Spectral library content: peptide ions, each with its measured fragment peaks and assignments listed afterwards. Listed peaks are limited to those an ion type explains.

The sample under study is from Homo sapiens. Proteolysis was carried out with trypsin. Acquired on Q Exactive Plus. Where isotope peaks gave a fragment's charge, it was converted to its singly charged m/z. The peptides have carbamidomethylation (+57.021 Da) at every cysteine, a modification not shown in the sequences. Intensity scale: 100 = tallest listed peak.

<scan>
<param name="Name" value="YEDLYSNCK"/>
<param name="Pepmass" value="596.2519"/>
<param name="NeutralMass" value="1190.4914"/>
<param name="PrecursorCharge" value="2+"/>
<MZ>136.076 133.043 265.118 307.143 508.218 408.140 671.281 293.113 899.390 86.097 129.102 84.081 147.113 421.185 784.364 404.158 84.045 491.191 102.055 130.086 1028.430 362.111</MZ>
<rel_int>100.0 62.3 34.8 18.0 16.7 13.0 13.0 11.9 10.7 10.3 8.8 8.4 8.3 8.1 5.2 5.2 4.4 4.3 4.0 3.2 2.9 2.2</rel_int>
<ion>"immonium Y" "immonium C(cam)" "a_2" "y_2" "y_4" "b_3" "y_5" "b_2" "y_7" "immonium L/I" "y_1-H2O" "immonium K-NH3" "y_1" "y_3" "y_6" "y_3-NH3" "immonium E-H2O" "y_4-NH3" "immonium E" "y_1-NH3" "y_8" "internal SNC"</ion>
</scan>
Confidence: 99%

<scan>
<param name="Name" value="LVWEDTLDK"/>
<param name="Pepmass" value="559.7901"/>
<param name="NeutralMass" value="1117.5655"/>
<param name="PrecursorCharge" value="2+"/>
<MZ>86.097 185.165 906.422 159.092 147.113 129.103 720.338 476.270 84.081 213.160 591.295 445.197</MZ>
<rel_int>100.0 80.6 50.5 32.9 21.1 19.7 15.3 14.6 14.3 13.6 13.1 10.5</rel_int>
<ion>"immonium L/I" "a_2" "y_7" "immonium W" "y_1" "y_1-H2O" "y_6" "y_4" "immonium K-NH3" "b_2" "y_5" "y_7-NH3(2+)"</ion>
</scan>
Confidence: 99%